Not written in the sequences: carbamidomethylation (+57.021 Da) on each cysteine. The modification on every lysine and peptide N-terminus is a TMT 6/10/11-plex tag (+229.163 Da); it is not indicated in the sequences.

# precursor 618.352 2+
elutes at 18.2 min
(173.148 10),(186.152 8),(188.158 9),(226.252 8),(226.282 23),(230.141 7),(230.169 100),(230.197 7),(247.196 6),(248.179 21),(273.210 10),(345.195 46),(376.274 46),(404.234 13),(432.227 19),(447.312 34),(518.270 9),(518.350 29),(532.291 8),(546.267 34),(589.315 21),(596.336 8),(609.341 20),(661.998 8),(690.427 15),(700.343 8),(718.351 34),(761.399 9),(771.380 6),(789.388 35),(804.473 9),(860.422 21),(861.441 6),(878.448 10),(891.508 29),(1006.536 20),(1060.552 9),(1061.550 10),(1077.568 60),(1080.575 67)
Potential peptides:
1. DSNATAAK (almost certain)
Modifications: only the fixed ones; Formula: C46[13C]8H92N12[15N]2O18; Explained intensity: 61%; Bonds covered: 6 of 7; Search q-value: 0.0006; Source protein: Protein SDA1 homolog (SDAD1, Q9NVU7); Location: 171-178; Neutral mass: 1234.689 Da
Fragment ions:
230.169: cleaved tag
345.195: b1
376.274: y1
404.234: a2
432.227: b2
447.312: y2
518.270: a3
518.350: y3
546.267: b3
609.341: parent-H2O²⁺
690.427: y5
700.343: b5-H2O
718.351: b5
761.399: a6
771.380: b6-H2O
789.388: b6
804.473: y6
860.422: b7
891.508: y7

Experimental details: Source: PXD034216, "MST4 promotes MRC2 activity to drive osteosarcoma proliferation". This sample is of Homo sapiens origin. Conditions of this sample: strain: SaOS-2; material: osteosarcoma cells; tmt mix: MST4 overexpression and empty vector control, three replicates each. The proteins were cleaved with trypsin. Data were collected with HCD fragmentation on Orbitrap Fusion.